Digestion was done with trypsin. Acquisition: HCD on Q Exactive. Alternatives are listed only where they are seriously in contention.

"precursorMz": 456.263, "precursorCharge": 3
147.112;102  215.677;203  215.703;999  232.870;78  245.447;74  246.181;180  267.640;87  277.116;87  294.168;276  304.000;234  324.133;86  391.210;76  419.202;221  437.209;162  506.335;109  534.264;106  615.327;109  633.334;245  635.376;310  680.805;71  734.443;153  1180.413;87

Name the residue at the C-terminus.
Lysine, symbol K.

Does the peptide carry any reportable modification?
No, none to report.

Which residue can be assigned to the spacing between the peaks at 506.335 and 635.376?
It works out to 129.041, which fits glutamate (E) (residue mass 129.043).

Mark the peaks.
y1 +K (147.112) | y2 +V (246.181) | y4 +FL (506.335) | y5 +E (635.376) | y6 +V (734.443) | b3 +EGH (324.133) | b4 +L (437.209) | b5 +P (534.264) | b5 2+ (267.640) | b6 +V (633.334) | b4-H2O (419.202) | b6-H2O (615.327) | internal-EF (277.116)

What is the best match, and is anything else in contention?
EGHLPVVEFLVK
Reliability: 99%

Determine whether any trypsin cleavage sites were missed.
No missed cleavages.

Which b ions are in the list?
b3, b4, b5 and b6.

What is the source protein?
Cyclin-dependent kinase 4 inhibitor C (CDKN2C, A7MBB9), residues 113 to 124.